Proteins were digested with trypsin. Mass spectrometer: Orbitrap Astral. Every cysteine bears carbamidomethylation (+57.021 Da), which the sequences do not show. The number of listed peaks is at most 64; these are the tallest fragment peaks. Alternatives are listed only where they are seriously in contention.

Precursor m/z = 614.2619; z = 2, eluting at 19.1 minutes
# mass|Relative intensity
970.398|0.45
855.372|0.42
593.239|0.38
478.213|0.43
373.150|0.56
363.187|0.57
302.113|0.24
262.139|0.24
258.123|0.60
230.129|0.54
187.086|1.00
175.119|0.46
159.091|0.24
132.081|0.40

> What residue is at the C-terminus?
Lysine, i.e. K.

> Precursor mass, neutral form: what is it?
Using (m/z − 1.00728) × 2, the mass is 1226.509 Da.

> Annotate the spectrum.
| m/z | ion |
|---|---|
| 159.091 | immonium W |
| 230.129 | a2 |
| 258.123 | b2 |
| 262.139 | y2 |
| 302.113 | internal WD |
| 363.187 | y3 |
| 373.150 | b3 |
| 478.213 | y4 |
| 593.239 | y5 |
| 855.372 | y7 |
| 970.398 | y8 |

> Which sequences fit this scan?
{"AWDYVDDTDK": 0.99}

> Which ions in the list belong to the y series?
y2, y3, y4, y5, y7 and y8.

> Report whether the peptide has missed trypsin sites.
No.

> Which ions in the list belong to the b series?
b2 and b3.